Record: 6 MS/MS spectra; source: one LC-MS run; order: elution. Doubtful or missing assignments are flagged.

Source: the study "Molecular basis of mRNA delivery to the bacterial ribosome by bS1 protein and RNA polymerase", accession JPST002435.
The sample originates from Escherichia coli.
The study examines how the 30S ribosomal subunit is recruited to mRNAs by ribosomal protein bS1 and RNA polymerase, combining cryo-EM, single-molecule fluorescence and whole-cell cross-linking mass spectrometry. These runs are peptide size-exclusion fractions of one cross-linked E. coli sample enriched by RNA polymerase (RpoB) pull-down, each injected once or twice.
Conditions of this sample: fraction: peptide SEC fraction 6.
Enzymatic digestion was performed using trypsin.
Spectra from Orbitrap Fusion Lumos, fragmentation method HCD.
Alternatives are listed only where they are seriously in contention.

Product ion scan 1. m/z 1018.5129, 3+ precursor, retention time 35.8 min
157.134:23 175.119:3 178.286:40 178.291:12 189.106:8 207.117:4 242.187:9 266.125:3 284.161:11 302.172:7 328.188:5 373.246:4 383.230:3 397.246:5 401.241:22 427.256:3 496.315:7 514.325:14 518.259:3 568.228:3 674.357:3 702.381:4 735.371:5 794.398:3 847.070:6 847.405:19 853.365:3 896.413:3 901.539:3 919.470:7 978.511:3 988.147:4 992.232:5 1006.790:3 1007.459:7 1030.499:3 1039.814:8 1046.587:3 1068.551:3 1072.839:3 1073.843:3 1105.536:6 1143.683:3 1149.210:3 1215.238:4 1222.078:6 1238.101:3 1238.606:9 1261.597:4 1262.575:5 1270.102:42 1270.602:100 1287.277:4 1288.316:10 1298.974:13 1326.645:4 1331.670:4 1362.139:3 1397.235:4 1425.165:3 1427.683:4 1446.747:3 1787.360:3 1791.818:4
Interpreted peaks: 284.161 -> b3-H2O | 302.172 -> b3 | 373.246 -> a4 | 383.230 -> b4-H2O | 401.241 -> b4 | 496.315 -> b5-H2O | 514.325 -> b5 | 518.259 -> y5 | 702.381 -> y7 | 1238.101 -> y23-CH4SO^2 | 1238.606 -> y23-CH4SO^2+i | 1261.597 -> y23-NH3^2 | 1270.102 -> y23^2 | 1270.602 -> y23^2+i | 1326.645 -> y24^2
Hits:
1. TTVVIPPQNDIDLHANDM[+15.9949]NFVAIAENGK picked at isotope +1, 0.55
2. anything else, 0.45

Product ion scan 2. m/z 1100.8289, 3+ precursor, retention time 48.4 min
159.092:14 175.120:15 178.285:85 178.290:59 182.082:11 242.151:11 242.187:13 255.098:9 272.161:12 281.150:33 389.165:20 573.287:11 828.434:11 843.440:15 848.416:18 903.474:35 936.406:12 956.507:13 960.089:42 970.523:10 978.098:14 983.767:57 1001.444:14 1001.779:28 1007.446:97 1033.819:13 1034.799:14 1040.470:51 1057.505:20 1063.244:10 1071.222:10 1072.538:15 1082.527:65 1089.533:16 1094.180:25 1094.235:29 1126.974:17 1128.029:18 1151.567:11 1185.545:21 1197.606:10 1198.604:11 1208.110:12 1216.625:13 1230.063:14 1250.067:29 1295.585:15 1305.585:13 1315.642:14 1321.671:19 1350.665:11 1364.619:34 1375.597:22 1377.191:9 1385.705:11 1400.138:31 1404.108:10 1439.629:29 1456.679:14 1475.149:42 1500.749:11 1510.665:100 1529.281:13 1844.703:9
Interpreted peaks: 182.082 -> y1 | 242.151 -> internal-AAV | 272.161 -> b3 | 281.150 -> y2 | 848.416 -> b9 | 1126.974 -> y20^2 | 1230.063 -> b23^2 | 1295.585 -> b24^2 | 1375.597 -> b25^2 | 1404.108 -> b26^2 | 1439.629 -> b27^2 | 1475.149 -> b28^2 | 1510.665 -> b29^2
Hits:
1. GLTFDSGGISIKPSEGMDEMKYDMC[+57.0215]GAAAVY, 0.90

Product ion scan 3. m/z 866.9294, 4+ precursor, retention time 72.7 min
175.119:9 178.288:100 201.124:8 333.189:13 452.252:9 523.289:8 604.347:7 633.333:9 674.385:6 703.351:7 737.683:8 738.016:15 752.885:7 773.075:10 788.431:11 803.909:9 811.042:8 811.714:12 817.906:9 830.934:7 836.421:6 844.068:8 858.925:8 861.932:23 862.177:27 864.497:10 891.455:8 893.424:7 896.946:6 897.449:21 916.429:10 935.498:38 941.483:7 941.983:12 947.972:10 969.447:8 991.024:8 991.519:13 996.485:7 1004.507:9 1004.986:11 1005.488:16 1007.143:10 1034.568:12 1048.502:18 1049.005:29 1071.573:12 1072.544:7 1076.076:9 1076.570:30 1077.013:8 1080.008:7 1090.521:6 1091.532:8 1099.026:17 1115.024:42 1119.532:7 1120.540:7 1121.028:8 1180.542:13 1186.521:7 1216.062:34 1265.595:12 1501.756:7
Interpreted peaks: 175.119 -> y1 | 201.124 -> b2 | 674.385 -> y6 | 788.431 -> y7 | 811.042 -> b24^3 | 844.068 -> b25^3 | 935.498 -> y8 | 1034.568 -> y9 | 1115.024 -> b22^2 | 1180.542 -> b23^2 | 1216.062 -> b24^2 | 1265.595 -> b25^2
Hits:
1. SLEANNGHDGTWIAHPGLADTAMAVFND[+14.0157]ILGSR, 0.20
2. SLEANNGHDGTWIAHPGLADTAMAVFNDILGSR[+14.0157], 0.15
3. anything else, 0.65

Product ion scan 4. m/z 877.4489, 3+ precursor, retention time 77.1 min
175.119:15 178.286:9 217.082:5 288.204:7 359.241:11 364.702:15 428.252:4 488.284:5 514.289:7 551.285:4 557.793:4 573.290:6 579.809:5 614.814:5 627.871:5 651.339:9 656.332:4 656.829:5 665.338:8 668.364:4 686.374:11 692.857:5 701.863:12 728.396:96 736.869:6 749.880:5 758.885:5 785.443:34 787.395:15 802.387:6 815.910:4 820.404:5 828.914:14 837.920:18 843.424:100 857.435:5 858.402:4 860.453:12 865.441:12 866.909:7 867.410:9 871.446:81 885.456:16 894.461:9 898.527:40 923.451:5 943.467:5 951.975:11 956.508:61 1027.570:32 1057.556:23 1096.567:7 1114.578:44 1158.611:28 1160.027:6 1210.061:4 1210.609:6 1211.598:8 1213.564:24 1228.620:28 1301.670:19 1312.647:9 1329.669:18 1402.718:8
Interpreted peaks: 175.119 -> y1 | 217.082 -> b2 | 288.204 -> y2 | 359.241 -> y3 | 364.702 -> y6^2 | 488.284 -> y4 | 514.289 -> b9^2 | 557.793 -> y10^2 | 573.290 -> b5 | 579.809 -> b10^2 | 614.814 -> y11^2 | 651.339 -> b11^2 | 656.332 -> y12-H2O^2 | 656.829 -> y12-NH3^2 | 665.338 -> y12^2 | 668.364 -> b6-H2O | 686.374 -> b6 | 692.857 -> b12-H2O^2 | 701.863 -> b12^2 | 728.396 -> y6 | 736.869 -> y13^2 | 749.880 -> b13-H2O^2 | 758.885 -> b13^2 | 785.443 -> b7 | 787.395 -> b14^2 | 802.387 -> y14^2 | 828.914 -> b15-H2O^2 | 837.920 -> b15^2 | 843.424 -> y7 | 858.402 -> y15-NH3^2 | 866.909 -> y15^2 | 867.410 -> y15^2+i | 871.446 -> precursor-H2O^3 | 885.456 -> b16-H2O^2 | 894.461 -> b16^2 | 898.527 -> b8 | 923.451 -> y16^2 | 943.467 -> b17-NH3^2 | 951.975 -> b17^2 | 956.508 -> y8 | 1027.570 -> b9 | 1057.556 -> y9 | 1096.567 -> y10-H2O | 1114.578 -> y10 | 1158.611 -> b10 | 1210.609 -> y11-H2O | 1211.598 -> y11-NH3 | 1228.620 -> y11 | 1301.670 -> b11 | 1312.647 -> y12-NH3 | 1329.669 -> y12 | 1402.718 -> b12
Hits:
1. TDLDKLVIEME[+14.0157]TNGTIDPE[+14.0157]EAIR, 0.85
2. anything else, 0.15

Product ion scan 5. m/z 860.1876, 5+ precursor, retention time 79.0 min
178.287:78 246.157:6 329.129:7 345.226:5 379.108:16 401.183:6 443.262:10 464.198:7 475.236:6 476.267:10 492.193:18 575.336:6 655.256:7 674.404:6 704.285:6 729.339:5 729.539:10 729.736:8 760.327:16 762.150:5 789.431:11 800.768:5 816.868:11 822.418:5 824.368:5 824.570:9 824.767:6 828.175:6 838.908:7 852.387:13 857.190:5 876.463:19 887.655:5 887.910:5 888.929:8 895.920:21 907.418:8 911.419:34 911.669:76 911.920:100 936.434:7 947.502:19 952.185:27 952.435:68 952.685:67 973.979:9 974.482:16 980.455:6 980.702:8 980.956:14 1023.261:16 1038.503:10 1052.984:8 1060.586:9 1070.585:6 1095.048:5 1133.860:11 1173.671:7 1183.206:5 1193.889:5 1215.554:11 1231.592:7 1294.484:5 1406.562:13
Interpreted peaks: 379.108 -> b2 | 464.198 -> a3 | 492.193 -> b3 | 655.256 -> b4 | 888.929 -> y14^2 | 973.979 -> y16^2 | 974.482 -> y16^2+i | 1038.503 -> y17^2 | 1095.048 -> y18^2 | 1231.592 -> y21^2
Hits:
1. W[+31.9898]C[+57.0215]IYPM[+15.9949]YDFTHC[+57.0215]ISDALEGITHSLC[+57.0215]TLEFQDNRR, 0.35
2. anything else, 0.65

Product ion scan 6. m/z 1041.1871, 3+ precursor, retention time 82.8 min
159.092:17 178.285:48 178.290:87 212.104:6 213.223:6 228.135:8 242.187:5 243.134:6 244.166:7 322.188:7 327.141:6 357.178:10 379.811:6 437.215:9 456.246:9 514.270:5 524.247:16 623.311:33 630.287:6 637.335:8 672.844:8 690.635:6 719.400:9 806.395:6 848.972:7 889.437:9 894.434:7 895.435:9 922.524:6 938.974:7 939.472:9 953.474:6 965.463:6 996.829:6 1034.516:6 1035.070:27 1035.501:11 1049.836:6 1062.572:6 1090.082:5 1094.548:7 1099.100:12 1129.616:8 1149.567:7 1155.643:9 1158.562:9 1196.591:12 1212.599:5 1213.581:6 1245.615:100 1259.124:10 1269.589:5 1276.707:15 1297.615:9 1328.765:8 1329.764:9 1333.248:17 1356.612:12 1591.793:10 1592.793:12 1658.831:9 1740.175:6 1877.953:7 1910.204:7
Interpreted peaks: 159.092 -> immonium W | 244.166 -> y2 | 623.311 -> y11^2 | 672.844 -> y12^2 | 719.400 -> b6 | 1034.516 -> y9 | 1035.501 -> precursor-NH3^3 | 1062.572 -> b9 | 1149.567 -> y21-H2O^2 | 1158.562 -> y21^2 | 1245.615 -> y11 | 1591.793 -> b15 | 1592.793 -> b15+i
Hits:
1. YSELLLSE[+14.0157]LGQGTADWVPNFDGTLQEPK, 0.35
2. anything else, 0.65